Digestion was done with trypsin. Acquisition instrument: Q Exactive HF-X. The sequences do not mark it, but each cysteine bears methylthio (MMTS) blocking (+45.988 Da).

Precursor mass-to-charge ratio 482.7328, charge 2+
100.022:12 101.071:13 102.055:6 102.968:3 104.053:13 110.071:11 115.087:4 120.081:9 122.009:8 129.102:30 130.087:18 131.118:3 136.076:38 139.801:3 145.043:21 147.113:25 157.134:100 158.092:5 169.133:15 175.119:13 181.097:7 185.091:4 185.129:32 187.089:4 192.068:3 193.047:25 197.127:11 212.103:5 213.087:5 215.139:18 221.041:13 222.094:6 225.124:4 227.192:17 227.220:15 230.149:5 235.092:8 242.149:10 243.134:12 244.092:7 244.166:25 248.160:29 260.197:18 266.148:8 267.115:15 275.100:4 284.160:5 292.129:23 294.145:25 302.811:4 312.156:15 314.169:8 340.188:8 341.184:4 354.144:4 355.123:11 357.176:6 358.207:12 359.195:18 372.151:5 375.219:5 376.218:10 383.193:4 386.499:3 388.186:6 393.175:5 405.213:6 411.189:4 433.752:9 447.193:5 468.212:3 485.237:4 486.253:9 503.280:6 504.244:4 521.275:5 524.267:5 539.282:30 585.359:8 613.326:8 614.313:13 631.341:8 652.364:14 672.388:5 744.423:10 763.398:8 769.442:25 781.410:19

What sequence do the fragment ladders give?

The 2+ precursor at m/z 482.7328 corresponds to a neutral mass of 963.451 Da.

The y ladder begins at 19.018 (water plus a proton) and is read from the C-terminus:
y1 147.113: +128.095 = K
y2 260.197: +113.084 = L/I
y3 375.219: +115.022 = D
y4 503.280: +128.061 = Q
y5 631.341: +128.061 = Q
y6 744.423: +113.082 = L/I
Mass difference, last y ion to MH+: 220.04 = perhaps A + C(+45.99) (order unknown)

The steps fix <220.04>LQQDLK, where a mass stands for residues that they leave open. Leu and Ile weigh the same, so both are written L.

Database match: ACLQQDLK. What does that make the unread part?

220.04 Da is AC[Methylthio], whose residues add up to 220.034.
Calculated mass 963.452 Da; observed 963.451 Da.

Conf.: 99%
Annotated peaks: y1-H2O = 129.102 | y1 = 147.113 | a2 = 193.047 | y2 = 260.197 | y1-NH3 = 130.087 | imm Q = 101.071 | y5-NH3 = 614.313 | b2 = 221.041 | y6 = 744.423 | y4-NH3 = 486.253 | y5 = 631.341 | y5-H2O = 613.326 | y4 = 503.280 | y3 = 375.219